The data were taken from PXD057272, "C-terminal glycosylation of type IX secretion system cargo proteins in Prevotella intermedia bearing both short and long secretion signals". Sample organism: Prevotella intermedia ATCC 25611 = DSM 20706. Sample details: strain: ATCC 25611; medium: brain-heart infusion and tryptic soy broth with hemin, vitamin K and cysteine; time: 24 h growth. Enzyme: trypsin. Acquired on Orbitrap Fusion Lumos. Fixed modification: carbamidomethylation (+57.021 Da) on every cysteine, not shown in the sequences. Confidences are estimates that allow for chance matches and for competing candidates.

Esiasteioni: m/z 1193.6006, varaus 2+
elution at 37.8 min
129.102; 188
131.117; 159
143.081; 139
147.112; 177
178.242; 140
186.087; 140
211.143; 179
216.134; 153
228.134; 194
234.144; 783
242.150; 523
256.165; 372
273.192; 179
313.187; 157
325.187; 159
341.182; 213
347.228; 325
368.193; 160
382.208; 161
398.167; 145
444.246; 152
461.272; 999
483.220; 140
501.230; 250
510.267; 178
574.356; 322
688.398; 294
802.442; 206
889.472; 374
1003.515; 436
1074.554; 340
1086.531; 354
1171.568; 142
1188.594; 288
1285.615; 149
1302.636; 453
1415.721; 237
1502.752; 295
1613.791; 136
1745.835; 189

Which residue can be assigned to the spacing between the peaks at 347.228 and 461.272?
The difference is 114.044, which corresponds to asparagine (N), residue mass 114.043.

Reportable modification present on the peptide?
None.

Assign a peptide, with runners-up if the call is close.
AALQGSLDQSLNNANSNNINISK 99%

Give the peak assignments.
147.112	y1
234.144	y2
347.228	y3
461.272	y4
574.356	y5
688.398	y6
802.442	y7
889.472	y8
1003.515	y9
1074.554	y10
1188.594	y11
1302.636	y12
1415.721	y13
1502.752	y14
1745.835	y16
143.081	b2
256.165	b3
129.102	y1-H2O
216.134	y2-H2O
444.246	y4-NH3
1171.568	y11-NH3
1285.615	y12-NH3
1613.791	y15-NH3
510.267	b6-H2O
186.087	internal QG
228.134	internal LN
242.150	internal LQ
313.187	internal ALQ

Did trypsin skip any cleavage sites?
No site was missed.

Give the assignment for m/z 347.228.
Assignment for m/z 347.228: y3, i.e. the last 3 residues (ISK), charge 1+.

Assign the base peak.
The peak at m/z 461.272 belongs to y4, i.e. the last 4 residues (NISK), charge 1+.

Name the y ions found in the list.
y1, y2, y3, y4, y5, y6, y7, y8, y9, y10, y11, y12, y13, y14 and y16.